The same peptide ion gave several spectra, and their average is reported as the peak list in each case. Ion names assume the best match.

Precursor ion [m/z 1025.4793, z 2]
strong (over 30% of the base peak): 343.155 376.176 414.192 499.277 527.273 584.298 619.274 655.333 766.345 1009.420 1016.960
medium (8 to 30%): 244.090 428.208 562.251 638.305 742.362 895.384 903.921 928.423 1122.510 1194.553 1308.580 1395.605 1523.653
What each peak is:
244.090 b2
343.155 b3
376.176 y3
414.192 b4
428.208 AINE internal
499.277 a5
527.273 b5
562.251 y4
584.298 b6
619.274 y5
638.305 b7-NH3
655.333 b7
742.362 b8
766.345 y6
895.384 y7
903.921 y17 2+
928.423 b10
1009.420 y8
1016.960 precursor-NH3 2+
1122.510 y9
1308.580 y11
1395.605 y12
1523.653 y14
Candidate sequences:
1. NEVALGASDAINEFGWDNK - 0.99
Mods: none
Formula: C89H132N24O32
Monoisotopic mass: 2048.9439 Da

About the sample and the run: Organism of origin: Zea mays. Fragmentation used: CID.